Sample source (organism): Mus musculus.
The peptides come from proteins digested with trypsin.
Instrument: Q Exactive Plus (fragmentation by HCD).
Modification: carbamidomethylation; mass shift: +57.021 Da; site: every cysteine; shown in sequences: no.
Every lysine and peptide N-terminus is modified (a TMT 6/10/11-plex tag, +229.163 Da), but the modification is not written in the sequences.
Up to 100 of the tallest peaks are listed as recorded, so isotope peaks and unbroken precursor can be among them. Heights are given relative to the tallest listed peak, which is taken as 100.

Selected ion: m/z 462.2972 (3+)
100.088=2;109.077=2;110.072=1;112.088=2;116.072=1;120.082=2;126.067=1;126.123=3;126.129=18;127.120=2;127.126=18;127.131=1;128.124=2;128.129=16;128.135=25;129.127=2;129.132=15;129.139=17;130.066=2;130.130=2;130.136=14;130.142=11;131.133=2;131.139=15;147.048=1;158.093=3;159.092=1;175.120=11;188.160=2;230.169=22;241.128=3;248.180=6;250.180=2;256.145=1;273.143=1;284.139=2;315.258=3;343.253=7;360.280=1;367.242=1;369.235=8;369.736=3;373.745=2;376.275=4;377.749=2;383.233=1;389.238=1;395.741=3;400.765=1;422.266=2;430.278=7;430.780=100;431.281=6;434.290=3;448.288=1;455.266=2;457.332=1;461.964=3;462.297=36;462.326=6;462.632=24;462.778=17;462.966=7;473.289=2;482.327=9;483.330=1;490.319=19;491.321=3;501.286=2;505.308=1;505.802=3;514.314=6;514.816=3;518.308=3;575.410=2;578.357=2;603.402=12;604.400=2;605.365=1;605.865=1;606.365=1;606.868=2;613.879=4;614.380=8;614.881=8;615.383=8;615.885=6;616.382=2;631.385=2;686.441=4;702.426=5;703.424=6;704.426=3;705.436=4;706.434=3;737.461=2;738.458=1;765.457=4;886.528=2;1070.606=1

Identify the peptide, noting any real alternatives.
IRPWINK
Probability: 0.99

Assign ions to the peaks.
| m/z | ion |
|---|---|
| 462.297 | parent³⁺ |
| 128.135 | reporter |
| 462.632 | parent³⁺ 13C |
| 230.169 | tag ion |
| 490.319 | y2 |
| 127.126 | reporter |
| 126.129 | reporter |
| 129.139 | reporter |
| 128.129 | reporter |
| 131.139 | reporter |
| 129.132 | reporter |
| 130.136 | reporter |
| 603.402 | y3 |
| 130.142 | reporter |
| 482.327 | b2-NH3 |
| 462.966 | parent³⁺ 13C2 |
| 343.253 | b1 |
| 376.275 | y1 |
| 765.457 | b4-NH3 |
| 315.258 | a1 |
| 491.321 | y2 13C |
| 126.123 | reporter |
| 250.180 | b2²⁺ |
| 127.120 | reporter |
| 886.528 | y5 |
| 128.124 | reporter |
| 129.127 | reporter |
| 131.133 | reporter |
| 130.130 | reporter |
| 112.088 | imm R-NH3 |
| 473.289 | y2-NH3 |
| 127.131 | reporter |
| 505.308 | b6²⁺ |
| 159.092 | imm W |
| 448.288 | b5²⁺ |
| 383.233 | b4-NH3²⁺ |
| 483.330 | b2-NH3 13C |